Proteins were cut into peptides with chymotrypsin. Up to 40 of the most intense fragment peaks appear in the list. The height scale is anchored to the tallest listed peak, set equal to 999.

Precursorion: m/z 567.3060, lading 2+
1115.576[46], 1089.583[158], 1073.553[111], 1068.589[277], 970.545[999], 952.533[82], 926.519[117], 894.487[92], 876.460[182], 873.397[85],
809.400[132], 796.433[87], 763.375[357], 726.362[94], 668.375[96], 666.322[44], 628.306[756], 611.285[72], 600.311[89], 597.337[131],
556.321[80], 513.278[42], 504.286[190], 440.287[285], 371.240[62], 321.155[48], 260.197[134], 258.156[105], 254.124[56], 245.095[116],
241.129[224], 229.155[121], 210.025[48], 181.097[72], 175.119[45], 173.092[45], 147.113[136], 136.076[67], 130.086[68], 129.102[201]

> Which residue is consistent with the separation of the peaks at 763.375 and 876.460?
A difference of 113.085 is observed; it matches leucine or isoleucine (L/I), residue mass 113.084.

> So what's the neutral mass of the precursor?
From (m/z − 1.00728) × 2 we get 1132.597 Da.

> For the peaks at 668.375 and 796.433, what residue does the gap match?
Observed 128.058, residue mass 128.059, matched to glutamine (Q).

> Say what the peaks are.
136.076 = immonium Y; 241.129 = b2-NH3; 258.156 = b2; 321.155 = y2-NH3; 371.240 = b3; 597.337 = b5; 666.322 = y5; 668.375 = b6; 763.375 = y6; 796.433 = b7; 876.460 = y7; 952.533 = b8

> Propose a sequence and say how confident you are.
TRLPEAQRY (99%)

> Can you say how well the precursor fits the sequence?
m/z (calc) = 567.3067; error = -1.3 ppm.

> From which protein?
PAT complex subunit CCDC47 (ccdc-47, Q23382), residues 318 to 326.

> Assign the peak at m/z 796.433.
For m/z 796.433, the assignment is b7: the first 7 residues (TRLPEAQ), charge 1+.